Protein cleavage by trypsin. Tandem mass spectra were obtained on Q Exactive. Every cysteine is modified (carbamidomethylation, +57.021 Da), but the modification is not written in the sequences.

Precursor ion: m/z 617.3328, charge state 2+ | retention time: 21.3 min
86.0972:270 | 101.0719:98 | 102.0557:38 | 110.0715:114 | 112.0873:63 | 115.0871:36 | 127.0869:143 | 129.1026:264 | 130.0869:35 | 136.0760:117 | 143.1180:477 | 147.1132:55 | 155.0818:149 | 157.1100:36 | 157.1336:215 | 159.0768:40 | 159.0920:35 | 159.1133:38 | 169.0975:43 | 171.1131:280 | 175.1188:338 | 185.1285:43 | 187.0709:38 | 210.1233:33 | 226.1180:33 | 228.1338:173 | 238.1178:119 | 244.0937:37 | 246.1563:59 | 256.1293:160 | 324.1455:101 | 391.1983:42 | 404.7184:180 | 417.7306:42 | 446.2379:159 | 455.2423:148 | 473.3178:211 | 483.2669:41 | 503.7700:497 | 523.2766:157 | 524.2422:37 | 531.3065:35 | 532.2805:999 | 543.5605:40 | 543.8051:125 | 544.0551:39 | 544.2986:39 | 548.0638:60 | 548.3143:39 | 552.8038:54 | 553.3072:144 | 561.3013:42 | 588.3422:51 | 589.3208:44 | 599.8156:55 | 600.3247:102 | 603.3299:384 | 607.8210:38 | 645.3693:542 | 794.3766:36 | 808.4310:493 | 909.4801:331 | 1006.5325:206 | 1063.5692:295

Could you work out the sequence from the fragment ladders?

The precursor at m/z 617.3328, charge 2+, has a neutral mass of 1232.651 Da.

The y-ion series, read from the C-terminus, with a start of 19.018 (water plus a proton):
y1 175.1188: +156.1010 = R
y2 246.1563: +71.0375 = A
y4 473.3178: +227.1615 = possibly K + V
y5 588.3422: +115.0244 = D
y6 645.3693: +57.0271 = G
y7 808.4310: +163.0617 = Y
y8 909.4801: +101.0491 = T
y9 1006.5325: +97.0524 = P
From the last y ion to the intact peptide (MH+): 227.13 = possibly A + R, or L/I + N, or Q + V

Beginning at a proton (1.007), read the b ions from the N-terminus:
b2 171.1131: +170.1058 = possibly A + V, or G + L/I
b3 228.1338: +57.0207 = G

Sequence with mass gaps: [170.1058]GPTYGD[227.1615]AR.

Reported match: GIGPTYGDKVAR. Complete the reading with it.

GI accounts for the 170.1058 gap (calc. 170.106).
KV accounts for the 227.1615 gap (calc. 227.163).
Its calculated mass is 1232.651 Da, and the precursor gives 1232.651.

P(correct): 0.99
Fragment annotation: 532.2805 y10²⁺ | 645.3693 y6 | 503.7700 y9²⁺ | 808.4310 y7 | 143.1180 a2 | 175.1188 y1 | 909.4801 y8 | 171.1131 b2 | 86.0972 imm(L/I) | 473.3178 y4 | 1006.5325 y9 | 404.7184 y7²⁺ | 228.1338 b3 | 256.1293 internal GPT | 446.2379 y8-H2O²⁺ | 523.2766 y10-H2O²⁺ | 155.0818 internal GP | 455.2423 y8²⁺ | 127.0869 internal GP-CO | 238.1178 internal GPT-H2O | 136.0760 imm(Y) | 112.0873 imm(R-NH3) | 246.1563 y2 | 588.3422 y5 | 157.1100 y1-H2O | 210.1233 b3-H2O